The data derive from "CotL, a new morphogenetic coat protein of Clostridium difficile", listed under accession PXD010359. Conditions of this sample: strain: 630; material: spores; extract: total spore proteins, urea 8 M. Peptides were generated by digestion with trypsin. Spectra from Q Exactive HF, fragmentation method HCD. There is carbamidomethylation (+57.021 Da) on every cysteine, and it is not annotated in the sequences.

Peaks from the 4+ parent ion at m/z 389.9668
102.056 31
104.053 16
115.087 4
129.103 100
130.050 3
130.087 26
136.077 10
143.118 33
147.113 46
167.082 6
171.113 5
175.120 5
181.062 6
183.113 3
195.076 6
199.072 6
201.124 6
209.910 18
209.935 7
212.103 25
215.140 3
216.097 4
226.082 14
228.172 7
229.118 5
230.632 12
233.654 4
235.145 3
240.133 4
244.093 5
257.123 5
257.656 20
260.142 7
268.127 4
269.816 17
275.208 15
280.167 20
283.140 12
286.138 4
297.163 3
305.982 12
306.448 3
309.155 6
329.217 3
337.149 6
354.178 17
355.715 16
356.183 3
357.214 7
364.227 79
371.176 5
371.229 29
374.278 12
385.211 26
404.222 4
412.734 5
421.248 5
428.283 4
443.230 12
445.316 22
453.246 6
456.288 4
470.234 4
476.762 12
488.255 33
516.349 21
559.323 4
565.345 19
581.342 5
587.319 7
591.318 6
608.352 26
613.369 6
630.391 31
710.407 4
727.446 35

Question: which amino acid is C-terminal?
It is lysine (K).

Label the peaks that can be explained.
ion	m/z
immonium E	102.056
immonium M	104.053
y1-H2O	129.103
y1-NH3	130.087
y1	147.113
internal NAA	257.123
b2	260.142
y2	275.208
internal PNA	283.140
internal PNAA	354.178
y7-NH3++	355.715
internal KEV	357.214
y7++	364.227
b3-H2O	371.176
y3	374.278
y8-NH3++	412.734
y8++	421.248
y4-NH3	428.283
y4	445.316
internal PNAAV	453.246
b4-H2O	470.234
y9-H2O++	476.762
b4	488.255
y5	516.349
a5	559.323
internal PNAAVK	581.342
b5	587.319
y6-NH3	613.369
y6	630.391
y7-NH3	710.407
y7	727.446

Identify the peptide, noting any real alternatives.
MKEVVENPNAAVKK (prob. 99%)

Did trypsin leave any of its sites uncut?
Yes; the enzyme missed 2, after K2 and K13.

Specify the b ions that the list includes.
b2, b4 and b5.